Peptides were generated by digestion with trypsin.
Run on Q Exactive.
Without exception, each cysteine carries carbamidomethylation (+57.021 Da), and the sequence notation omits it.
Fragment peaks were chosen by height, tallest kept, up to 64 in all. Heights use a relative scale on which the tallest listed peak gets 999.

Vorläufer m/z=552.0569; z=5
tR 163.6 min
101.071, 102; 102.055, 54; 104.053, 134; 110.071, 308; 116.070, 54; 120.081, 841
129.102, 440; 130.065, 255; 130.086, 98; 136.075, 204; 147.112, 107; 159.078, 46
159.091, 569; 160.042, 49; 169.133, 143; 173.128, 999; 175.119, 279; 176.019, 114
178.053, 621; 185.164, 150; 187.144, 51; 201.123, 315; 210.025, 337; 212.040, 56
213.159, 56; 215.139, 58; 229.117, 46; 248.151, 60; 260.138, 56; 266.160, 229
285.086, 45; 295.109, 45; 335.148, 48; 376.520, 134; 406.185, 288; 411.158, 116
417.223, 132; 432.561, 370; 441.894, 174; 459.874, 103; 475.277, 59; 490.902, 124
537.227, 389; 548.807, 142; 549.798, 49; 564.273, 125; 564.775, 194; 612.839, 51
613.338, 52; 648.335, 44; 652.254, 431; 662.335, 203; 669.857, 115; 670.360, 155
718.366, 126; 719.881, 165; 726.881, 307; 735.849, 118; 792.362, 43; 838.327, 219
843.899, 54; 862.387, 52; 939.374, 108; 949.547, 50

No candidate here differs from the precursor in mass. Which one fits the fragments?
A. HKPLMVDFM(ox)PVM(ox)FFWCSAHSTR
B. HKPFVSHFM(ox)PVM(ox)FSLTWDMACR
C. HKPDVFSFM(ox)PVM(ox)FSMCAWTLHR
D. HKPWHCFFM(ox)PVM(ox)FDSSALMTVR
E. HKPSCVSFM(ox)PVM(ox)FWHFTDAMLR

Candidate B. Matched b and y ions by option: 2 for A, 15 for B, 2 for C, 2 for D and 4 for E.

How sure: 0.98
Fragment annotation: {"immonium M": 104.05, "immonium H": 110.07, "immonium F": 120.08, "immonium W": 159.09, "internal-SL-28": 173.13, "y1": 175.12, "internal-LT-28": 187.14, "internal-SL": 201.12, "internal-LT": 215.14, "b2-18": 248.15, "b2": 266.16, "internal-FM(ox)": 295.11, "y2": 335.15, "b9^3": 376.52, "y3": 406.19, "y6-17^2": 411.16, "b7^2": 417.22, "b11^3": 441.89, "b12^3": 490.90, "y4": 537.23, "b9^2": 564.27, "y5": 652.25, "b11^2": 662.34, "b12^2": 735.85, "y6": 838.33, "b14-18^2": 843.90, "y7": 939.37}